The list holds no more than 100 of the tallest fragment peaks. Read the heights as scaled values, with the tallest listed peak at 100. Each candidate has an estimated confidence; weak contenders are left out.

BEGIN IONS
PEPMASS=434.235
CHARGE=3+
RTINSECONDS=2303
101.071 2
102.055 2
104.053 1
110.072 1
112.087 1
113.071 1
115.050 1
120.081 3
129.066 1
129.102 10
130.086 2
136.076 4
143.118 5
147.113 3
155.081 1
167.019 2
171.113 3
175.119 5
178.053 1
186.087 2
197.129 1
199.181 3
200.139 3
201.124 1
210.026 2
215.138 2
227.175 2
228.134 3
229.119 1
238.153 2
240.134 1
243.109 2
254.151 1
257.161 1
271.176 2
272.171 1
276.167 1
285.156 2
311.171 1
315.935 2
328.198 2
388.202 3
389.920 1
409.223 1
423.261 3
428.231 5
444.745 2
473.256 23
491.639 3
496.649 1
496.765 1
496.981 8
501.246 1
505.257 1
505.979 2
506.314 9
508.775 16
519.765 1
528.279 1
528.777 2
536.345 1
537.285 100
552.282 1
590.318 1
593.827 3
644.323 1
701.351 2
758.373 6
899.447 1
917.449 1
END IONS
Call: GGIGAGLGGGLC[Carbamidomethyl]RR (0.99)
Mods: carbamidomethylation on C12
Molecular formula: C52H93N21O16S
Calculated mass: 1299.6830 Da
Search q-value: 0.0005
Protein's organism: Homo sapiens
Neutral mass: 1299.683 Da
Order not shown by the fragments: G8-R13
Assignments: y1 +R 175.119; y7^2 388.202; y8^2 +L 444.745; y9^2 +G 473.256; y10^2 +A 508.775; y11^2 +G 537.285; y12^2 +I 593.827; b2 +GG 115.050; b3 +I 228.134; b4 +G 285.156; y5-NH3 644.323; y6-NH3 701.351; y7-NH3 758.373; y11-NH3^2 528.777; a3 200.139; a4 257.161; parent-H2O^3 428.231; internal-GA-CO 101.071; internal-GA 129.066; internal-GI-CO 143.118; internal-GI 171.113; internal-GAG 186.087; imm. R-NH3 112.087

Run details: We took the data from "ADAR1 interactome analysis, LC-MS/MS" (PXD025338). Species: Homo sapiens. Conditions of this sample: strain: HEK-293T; material: cells. Digestion: trypsin. MS2 spectra: HCD, acquired on Q Exactive.